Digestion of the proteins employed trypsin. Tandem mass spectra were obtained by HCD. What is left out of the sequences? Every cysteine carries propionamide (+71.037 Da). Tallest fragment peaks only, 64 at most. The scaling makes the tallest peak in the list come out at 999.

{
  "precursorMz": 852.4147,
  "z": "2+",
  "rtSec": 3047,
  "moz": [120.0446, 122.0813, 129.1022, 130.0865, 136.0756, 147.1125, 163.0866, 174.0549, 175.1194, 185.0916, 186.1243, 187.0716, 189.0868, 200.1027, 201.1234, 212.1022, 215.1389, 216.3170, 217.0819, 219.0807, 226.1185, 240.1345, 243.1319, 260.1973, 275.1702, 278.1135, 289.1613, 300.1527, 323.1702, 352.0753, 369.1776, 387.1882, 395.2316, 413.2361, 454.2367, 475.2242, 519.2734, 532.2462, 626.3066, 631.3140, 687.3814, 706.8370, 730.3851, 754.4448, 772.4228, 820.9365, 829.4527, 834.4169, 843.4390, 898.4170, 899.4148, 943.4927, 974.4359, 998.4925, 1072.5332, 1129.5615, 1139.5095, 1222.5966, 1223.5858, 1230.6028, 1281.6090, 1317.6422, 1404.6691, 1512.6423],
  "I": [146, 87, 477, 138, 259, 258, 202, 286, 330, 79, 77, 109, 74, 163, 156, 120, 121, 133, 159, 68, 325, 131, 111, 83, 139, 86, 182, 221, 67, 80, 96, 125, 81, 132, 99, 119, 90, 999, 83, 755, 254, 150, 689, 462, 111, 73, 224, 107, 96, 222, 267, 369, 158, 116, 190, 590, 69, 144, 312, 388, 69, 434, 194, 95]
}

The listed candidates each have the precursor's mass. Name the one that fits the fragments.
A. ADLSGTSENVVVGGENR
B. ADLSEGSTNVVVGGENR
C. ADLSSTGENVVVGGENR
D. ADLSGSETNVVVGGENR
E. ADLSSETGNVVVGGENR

Chosen: C (ADLSSTGENVVVGGENR). b and y ions that find a matching peak: 15 for A, 14 for B, 17 for C, 14 for D and 15 for E.

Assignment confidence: high, 99%
Ions assigned:
  175.12 y1
  289.16 y2
  475.22 y4
  532.25 y5
  631.31 y6
  730.39 y7
  829.45 y8
  943.49 y9
  1072.53 y10
  1129.56 y11
  1230.60 y12
  1317.64 y13
  1404.67 y14
  187.07 b2
  300.15 b3
  387.19 b4
  974.44 b10
  369.18 b4-H2O
  189.09 ST internal
  201.12 LS internal